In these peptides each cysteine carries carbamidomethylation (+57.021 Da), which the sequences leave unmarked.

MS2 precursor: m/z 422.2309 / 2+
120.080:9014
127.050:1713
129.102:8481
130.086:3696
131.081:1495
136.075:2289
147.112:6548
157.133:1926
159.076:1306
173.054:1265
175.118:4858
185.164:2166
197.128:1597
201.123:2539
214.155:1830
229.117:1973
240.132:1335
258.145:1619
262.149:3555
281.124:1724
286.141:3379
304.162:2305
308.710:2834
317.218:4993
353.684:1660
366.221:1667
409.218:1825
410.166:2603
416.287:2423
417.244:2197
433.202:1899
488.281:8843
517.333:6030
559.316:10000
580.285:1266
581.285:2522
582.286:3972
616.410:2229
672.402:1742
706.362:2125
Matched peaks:
y(1) 147.112
y(3) 317.218
y(4) 416.287
y(5) 517.333
y(1)-H2O 129.102
y(1)-NH3 130.086
b(5)-H2O 410.166
internal TVG 258.145
Peptide: (-17.03)-QGSATVGIK
Posterior probability: 98%
Modifications: cyclisation to pyroglutamate on the N-terminus
Molecular formula: C36H62N10O13
Error: -3.0 ppm
Cleavages seen: 4 of 8
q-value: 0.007
Observed mass: 842.447 Da

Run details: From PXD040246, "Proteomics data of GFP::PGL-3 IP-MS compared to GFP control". Organism: Caenorhabditis elegans. The protein sample was treated with trypsin for digestion. The mass spectrometer used was Orbitrap Exploris 480, with HCD as the fragmentation method.